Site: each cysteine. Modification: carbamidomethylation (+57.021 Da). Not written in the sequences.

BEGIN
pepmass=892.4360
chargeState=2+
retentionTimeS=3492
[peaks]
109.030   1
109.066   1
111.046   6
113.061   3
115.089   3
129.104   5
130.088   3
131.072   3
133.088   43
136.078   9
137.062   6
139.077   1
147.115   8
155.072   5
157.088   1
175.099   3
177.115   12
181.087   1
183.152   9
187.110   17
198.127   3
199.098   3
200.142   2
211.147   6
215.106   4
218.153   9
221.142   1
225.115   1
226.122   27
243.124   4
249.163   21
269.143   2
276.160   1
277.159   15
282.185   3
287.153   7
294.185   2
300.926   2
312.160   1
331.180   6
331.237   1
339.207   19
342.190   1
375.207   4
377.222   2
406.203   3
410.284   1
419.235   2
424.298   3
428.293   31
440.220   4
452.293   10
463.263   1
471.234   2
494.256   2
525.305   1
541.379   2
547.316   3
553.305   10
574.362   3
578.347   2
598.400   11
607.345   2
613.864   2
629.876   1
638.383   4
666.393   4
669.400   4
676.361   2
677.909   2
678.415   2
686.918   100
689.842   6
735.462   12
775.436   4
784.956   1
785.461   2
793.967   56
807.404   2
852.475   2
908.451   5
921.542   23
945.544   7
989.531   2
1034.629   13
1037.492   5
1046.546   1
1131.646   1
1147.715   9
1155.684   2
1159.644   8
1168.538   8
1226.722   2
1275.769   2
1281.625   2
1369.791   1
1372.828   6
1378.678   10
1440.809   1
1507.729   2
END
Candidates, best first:
  YLEPIMETMEGTIEK - 0.90
Share of listed intensity explained: 16%; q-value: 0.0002; Protein: RNA helicase (deaD, A0A1D2KMV1); Observed mass: 1782.857 Da
Peak identities: y1-H2O at 129.104; y1-NH3 at 130.088; Imm-Y at 136.078; y1 at 147.115; a2 at 249.163; y2 at 276.160; b2 at 277.159; b3 at 406.203; y5 at 547.316; y6 at 676.361; y12 2+ at 689.842; y7 at 807.404; y8 at 908.451; y9 at 1037.492; y10 at 1168.538; y11 at 1281.625; y12 at 1378.678; y13 at 1507.729

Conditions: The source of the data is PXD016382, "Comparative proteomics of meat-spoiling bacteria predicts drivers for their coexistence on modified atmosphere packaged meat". Cleaved with trypsin. The spectra come from Q Exactive HF-X, and fragmentation was by HCD.